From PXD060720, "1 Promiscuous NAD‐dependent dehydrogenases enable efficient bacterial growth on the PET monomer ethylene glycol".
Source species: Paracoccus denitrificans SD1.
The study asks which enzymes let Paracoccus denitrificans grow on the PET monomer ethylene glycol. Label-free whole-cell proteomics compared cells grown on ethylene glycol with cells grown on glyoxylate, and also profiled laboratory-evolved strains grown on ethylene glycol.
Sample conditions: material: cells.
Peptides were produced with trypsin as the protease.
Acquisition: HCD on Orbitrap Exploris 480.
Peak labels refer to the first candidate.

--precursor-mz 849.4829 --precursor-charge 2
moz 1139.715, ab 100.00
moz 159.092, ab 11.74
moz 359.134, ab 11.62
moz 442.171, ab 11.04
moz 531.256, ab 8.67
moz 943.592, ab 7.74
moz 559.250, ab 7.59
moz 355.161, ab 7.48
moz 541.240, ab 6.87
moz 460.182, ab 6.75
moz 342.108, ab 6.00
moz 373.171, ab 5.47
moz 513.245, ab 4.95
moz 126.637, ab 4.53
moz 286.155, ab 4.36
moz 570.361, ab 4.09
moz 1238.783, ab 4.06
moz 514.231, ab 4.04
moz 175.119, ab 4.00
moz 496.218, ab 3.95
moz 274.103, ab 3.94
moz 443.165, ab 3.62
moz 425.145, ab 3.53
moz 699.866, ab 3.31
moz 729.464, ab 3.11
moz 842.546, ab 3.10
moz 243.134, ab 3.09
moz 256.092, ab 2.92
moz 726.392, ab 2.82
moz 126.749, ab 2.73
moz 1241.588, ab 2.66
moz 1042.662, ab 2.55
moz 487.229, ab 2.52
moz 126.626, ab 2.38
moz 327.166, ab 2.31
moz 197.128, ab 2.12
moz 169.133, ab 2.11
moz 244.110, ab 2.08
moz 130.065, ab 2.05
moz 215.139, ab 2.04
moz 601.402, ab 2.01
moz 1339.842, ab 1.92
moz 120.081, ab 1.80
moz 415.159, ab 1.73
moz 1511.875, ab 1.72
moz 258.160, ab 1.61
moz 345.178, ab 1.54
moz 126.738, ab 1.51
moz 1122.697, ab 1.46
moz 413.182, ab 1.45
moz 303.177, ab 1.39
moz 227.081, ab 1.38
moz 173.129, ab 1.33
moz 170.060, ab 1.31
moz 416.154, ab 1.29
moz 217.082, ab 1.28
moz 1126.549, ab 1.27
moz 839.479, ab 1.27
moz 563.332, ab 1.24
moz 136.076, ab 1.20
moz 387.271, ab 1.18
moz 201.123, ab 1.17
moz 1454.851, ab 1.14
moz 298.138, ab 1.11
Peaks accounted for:
y1: 175.119
y3: 387.271
y5: 601.402
y6: 729.464
y7: 842.546
y8: 943.592
y9: 1042.662
y10: 1139.715
y10^2: 570.361
y11: 1238.783
y12: 1339.842
y13: 1454.851
y14: 1511.875
b2: 244.110
b3: 359.134
b4: 460.182
b5: 559.250
y10-17: 1122.697
b4-18: 442.171
b5-18: 541.240
a5: 531.256
internal-VP-28: 169.133
internal-TV-28: 173.129
internal-VP: 197.128
internal-TV: 201.123
internal-TL: 215.139
internal-DT: 217.082
internal-GDT-18: 256.092
internal-GDT: 274.103
internal-GDTV: 373.171
imm W: 159.092
Leading candidate: WGDTVPVTLQTLLVR (0.99)
Modifications: none; Matched intensity: 72%; Cleavages seen: 12 of 14; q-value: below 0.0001; Taxon: Paracoccus denitrificans; Measured neutral mass: 1696.951 Da